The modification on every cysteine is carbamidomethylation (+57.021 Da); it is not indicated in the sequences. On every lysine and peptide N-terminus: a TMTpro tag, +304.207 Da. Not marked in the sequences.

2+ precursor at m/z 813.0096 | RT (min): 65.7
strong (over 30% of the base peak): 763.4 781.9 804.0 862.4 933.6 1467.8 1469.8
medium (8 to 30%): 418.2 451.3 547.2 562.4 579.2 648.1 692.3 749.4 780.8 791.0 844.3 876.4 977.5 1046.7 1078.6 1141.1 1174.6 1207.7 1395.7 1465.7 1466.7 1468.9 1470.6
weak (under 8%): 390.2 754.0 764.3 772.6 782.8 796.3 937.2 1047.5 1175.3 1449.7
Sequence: LETTLALQK
Match confidence: 0.99
Chemical formula: C61[13C]14H131N13[15N]4O21; Backbone bonds with an ion: 8 of 8; Source protein: Spectrin beta chain, erythrocytic (SPTB, P11277); Location: 524-532; Neutral mass: 1624.005 Da; Order not fixed by the main ion series: none
Marked peaks: 451.3 -> y1; 579.2 -> y2; 692.3 -> y3; 763.4 -> y4; 876.4 -> y5; 977.5 -> y6; 1078.6 -> y7; 1207.7 -> y8; 418.2 -> b1; 547.2 -> b2; 749.4 -> b4; 862.4 -> b5; 933.6 -> b6; 1046.7 -> b7; 1174.6 -> b8; 562.4 -> y2-NH3; 844.3 -> b5-H2O; 390.2 -> a1; 804.0 -> prec-H2O++; 764.3 -> y4 isotope; 1047.5 -> b7 isotope

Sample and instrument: Material from Homo sapiens was analysed. Digestion protease: trypsin. Instrument used: Orbitrap Fusion Lumos. Fragmentation used: CID. MS2 resolution: low (0.5 m/z tolerance).